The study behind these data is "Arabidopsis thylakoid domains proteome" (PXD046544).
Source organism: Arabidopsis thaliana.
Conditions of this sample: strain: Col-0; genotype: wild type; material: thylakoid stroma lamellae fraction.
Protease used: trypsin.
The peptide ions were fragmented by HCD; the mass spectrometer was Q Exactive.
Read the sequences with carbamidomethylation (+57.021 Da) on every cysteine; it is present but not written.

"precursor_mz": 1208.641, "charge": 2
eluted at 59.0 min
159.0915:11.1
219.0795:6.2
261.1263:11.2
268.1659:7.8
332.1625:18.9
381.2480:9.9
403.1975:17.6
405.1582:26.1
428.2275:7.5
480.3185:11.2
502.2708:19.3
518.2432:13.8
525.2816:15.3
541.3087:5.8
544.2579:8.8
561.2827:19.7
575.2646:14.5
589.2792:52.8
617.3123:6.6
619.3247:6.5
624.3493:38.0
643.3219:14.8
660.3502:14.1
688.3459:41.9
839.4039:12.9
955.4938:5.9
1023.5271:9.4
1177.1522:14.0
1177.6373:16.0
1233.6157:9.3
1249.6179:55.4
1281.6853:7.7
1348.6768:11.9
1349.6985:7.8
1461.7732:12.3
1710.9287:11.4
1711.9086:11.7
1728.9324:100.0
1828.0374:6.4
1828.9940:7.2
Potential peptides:
1) WAM(+15.99)LAVPGILVPEALGYGNW(+15.99)VK (very low, 30%)
2) W(+15.99)AMLAVPGILVPEALGYGNW(+15.99)VK (very low, 10%)
What each peak is (first sequence): 159.0915 -> immonium W | 219.0795 -> internal AM(+15.99) | 261.1263 -> internal M(+15.99)L | 268.1659 -> internal AVP | 332.1625 -> internal AM(+15.99)L | 381.2480 -> internal LAVP | 403.1975 -> internal AM(+15.99)LA | 405.1582 -> b3 | 480.3185 -> internal PGILV | 518.2432 -> b4 | 525.2816 -> b5-CH4SO | 561.2827 -> a5 | 589.2792 -> b5 | 619.3247 -> y5 | 624.3493 -> b6-CH4SO | 660.3502 -> a6 | 688.3459 -> b6 | 839.4039 -> y7 | 1023.5271 -> y9 | 1249.6179 -> y11 | 1348.6768 -> y12 | 1461.7732 -> y13 | 1710.9287 -> y16-H2O | 1711.9086 -> y16-NH3 | 1728.9324 -> y16